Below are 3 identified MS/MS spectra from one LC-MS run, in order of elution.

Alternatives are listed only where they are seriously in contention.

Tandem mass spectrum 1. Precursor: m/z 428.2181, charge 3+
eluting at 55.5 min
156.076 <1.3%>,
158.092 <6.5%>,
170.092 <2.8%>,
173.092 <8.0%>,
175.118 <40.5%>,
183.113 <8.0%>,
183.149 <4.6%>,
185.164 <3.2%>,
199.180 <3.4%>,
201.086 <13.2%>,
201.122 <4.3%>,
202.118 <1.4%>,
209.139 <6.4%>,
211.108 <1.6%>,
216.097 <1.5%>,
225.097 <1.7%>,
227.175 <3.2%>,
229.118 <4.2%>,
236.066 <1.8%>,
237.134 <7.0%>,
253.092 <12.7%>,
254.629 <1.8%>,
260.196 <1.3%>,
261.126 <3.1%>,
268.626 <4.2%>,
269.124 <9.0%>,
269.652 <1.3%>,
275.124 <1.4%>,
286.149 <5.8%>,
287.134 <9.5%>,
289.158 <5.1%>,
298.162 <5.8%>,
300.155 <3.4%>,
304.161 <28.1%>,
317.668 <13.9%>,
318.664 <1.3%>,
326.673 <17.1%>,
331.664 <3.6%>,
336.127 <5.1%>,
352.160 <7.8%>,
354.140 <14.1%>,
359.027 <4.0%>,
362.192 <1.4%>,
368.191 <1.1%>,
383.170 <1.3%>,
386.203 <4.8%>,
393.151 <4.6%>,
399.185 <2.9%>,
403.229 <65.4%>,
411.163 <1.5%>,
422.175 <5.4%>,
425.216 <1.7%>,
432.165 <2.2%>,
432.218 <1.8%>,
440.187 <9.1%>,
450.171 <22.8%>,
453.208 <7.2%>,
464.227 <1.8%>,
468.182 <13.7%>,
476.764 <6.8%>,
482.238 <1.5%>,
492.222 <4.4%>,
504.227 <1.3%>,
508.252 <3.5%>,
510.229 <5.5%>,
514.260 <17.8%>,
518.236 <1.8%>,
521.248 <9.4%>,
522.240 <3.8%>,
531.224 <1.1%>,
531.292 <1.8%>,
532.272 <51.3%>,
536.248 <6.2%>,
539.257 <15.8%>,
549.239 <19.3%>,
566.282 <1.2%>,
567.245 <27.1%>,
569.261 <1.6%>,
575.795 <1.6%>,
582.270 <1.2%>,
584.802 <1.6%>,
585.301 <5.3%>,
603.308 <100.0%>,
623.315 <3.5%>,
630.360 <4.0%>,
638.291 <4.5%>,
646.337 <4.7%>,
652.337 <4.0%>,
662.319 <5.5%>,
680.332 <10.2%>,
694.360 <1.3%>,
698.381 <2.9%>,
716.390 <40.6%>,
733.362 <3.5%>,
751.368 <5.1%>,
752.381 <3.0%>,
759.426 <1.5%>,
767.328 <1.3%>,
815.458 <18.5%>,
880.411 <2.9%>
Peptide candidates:
1. GGTEHVVAEVER: strong, 95%
Peak identities: 603.31 is y5+, 403.23 is y3+, 532.27 is y4+, 175.12 is y1+, 304.16 is y2+, 514.26 is y4-H2O+, 201.09 is int AE, 680.33 is b7+, 287.13 is y2-NH3+, 173.09 is int AE-CO, 237.13 is int HV, 158.09 is y1-NH3+, 209.14 is int HV-CO, 286.15 is y2-H2O+, 662.32 is b7-H2O+, 585.30 is y5-H2O+, 751.37 is b8+, 386.20 is y3-NH3+, 201.12 is int EV-CO, 229.12 is int EV, 652.34 is a7+, 331.66 is b7-H2O++, 733.36 is b8-H2O+, 300.16 is int VAE, 880.41 is b9+, 575.80 is y10-H2O++, 584.80 is y10++, 211.11 is int EV-H2O, 216.10 is b3+, 202.12 is y3++

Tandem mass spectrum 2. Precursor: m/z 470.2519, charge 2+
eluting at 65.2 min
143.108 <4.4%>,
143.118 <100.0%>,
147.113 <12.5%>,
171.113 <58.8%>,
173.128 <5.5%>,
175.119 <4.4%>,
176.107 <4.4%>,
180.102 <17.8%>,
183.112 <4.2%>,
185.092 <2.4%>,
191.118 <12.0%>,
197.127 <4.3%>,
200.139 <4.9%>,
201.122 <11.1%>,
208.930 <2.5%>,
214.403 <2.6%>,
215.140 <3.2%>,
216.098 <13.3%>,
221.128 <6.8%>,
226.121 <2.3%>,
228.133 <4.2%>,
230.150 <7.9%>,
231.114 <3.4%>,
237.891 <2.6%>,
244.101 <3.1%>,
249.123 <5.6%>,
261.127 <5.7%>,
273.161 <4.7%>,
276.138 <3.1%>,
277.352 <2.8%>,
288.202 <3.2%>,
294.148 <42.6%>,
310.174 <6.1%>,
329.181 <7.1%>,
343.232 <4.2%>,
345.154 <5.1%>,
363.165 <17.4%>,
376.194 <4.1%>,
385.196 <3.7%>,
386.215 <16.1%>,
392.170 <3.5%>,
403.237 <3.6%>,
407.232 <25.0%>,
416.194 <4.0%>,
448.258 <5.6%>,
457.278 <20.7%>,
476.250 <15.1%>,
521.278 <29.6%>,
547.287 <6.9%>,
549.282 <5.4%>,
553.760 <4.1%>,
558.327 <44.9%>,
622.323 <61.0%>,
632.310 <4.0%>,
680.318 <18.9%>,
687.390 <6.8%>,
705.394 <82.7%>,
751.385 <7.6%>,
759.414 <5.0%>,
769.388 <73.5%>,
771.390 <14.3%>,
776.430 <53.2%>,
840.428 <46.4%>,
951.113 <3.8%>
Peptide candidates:
1. VAFTNLM[Oxidation]K: very strong, 99%
Peak identities: 143.12 is a2+, 705.39 is y6-CH4SO+, 769.39 is y6+, 622.32 is y5+, 171.11 is b2+, 776.43 is y7-CH4SO+, 840.43 is y7+, 558.33 is y5-CH4SO+, 294.15 is y2+, 521.28 is y4+, 407.23 is y3+, 457.28 is y4-CH4SO+, 363.17 is int FTN, 476.25 is int FTNL, 216.10 is int TN, 147.11 is y1+, 230.15 is y2-CH4SO+, 751.39 is y6-H2O+, 329.18 is int TNL, 221.13 is int FT-CO, 261.13 is int LM[Oxidation], 249.12 is int FT, 345.15 is int FTN-H2O, 200.14 is int NL-CO, 343.23 is y3-CH4SO+, 228.13 is int NL, 376.19 is y6-H2O++, 385.20 is y6++, 231.11 is int FT-H2O, 276.14 is y2-H2O+

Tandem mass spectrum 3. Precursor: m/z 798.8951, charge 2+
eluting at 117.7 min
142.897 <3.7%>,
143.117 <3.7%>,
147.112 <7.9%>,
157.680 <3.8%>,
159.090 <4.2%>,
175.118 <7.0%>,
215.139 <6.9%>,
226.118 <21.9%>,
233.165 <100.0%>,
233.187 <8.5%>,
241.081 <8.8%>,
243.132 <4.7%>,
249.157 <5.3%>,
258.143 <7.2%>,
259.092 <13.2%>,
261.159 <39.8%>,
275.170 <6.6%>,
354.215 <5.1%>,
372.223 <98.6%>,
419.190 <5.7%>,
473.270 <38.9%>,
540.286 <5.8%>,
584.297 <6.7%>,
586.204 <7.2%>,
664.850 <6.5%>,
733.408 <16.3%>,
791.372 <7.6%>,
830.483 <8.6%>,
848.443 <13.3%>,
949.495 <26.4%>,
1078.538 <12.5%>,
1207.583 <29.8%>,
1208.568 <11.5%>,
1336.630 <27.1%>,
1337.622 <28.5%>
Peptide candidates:
1. FLEEETDFLTPQK: very strong, 99%
Peak identities: 233.17 is a2+, 372.22 is y3+, 261.16 is b2+, 473.27 is y4+, 1207.58 is y10+, 1337.62 is y11+ isotope, 1336.63 is y11+, 949.50 is y8+, 226.12 is int PQ, 848.44 is y7+, 259.09 is int EE, 1078.54 is y9+, 241.08 is int EE-H2O, 147.11 is y1+, 258.14 is y2-NH3+, 215.14 is int LT, 275.17 is y2+, 354.22 is y3-H2O+, 243.13 is int LE

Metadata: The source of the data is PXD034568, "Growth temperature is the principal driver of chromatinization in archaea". Experimental condition: organism: Methanomassiliicoccus luminyensis; strain: DSM 25720; material: cells; extract: whole cell extract; time: 10 days growth. The digestion used trypsin. Spectra were recorded on Q Exactive using HCD fragmentation.